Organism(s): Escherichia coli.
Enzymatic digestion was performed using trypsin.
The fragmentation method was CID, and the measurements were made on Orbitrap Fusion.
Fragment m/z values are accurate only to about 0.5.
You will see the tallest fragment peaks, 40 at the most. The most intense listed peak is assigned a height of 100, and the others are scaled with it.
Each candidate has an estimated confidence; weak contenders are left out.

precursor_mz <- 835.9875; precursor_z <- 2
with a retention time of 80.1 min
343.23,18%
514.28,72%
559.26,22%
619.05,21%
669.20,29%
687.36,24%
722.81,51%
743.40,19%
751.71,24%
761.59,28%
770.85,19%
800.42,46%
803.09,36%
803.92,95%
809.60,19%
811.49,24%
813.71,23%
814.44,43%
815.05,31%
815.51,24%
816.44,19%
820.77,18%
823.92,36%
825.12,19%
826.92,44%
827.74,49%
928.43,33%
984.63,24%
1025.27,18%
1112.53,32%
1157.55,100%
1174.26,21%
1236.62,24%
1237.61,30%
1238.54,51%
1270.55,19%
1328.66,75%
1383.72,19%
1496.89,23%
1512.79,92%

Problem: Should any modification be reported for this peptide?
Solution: Yes. What should be reported: a TMT 6/10/11-plex tag on the N-terminus.

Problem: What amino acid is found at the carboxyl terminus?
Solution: Arginine, R.

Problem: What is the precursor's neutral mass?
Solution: With 1.00728 as the proton mass, (m/z − 1.00728) × 2 = 1669.960 Da.

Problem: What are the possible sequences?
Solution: [TMT6plex]-LSEQIQNDLLLR - almost certain, 99%

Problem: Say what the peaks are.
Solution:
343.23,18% b1
514.28,72% y4
559.26,22% b3
619.05,21% none
669.20,29% b4-H2O
687.36,24% b4
722.81,51% none
743.40,19% y6
751.71,24% none
761.59,28% none
770.85,19% none
800.42,46% b5
803.09,36% none
803.92,95% none
809.60,19% none
811.49,24% none
813.71,23% none
814.44,43% none
815.05,31% none
815.51,24% none
816.44,19% none
820.77,18% none
823.92,36% none
825.12,19% none
826.92,44% p-H2O 2+
827.74,49% p-NH3 2+
928.43,33% b6
984.63,24% y8
1025.27,18% none
1112.53,32% y9
1157.55,100% b8
1174.26,21% none
1236.62,24% none
1237.61,30% none
1238.54,51% none
1270.55,19% b9
1328.66,75% y11
1383.72,19% b10
1496.89,23% b11
1512.79,92% none

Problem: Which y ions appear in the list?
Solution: y4, y6, y8, y9 and y11.

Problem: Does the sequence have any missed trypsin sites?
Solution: No site was missed.

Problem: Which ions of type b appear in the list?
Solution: b1, b3, b4, b5, b6, b8, b9, b10 and b11.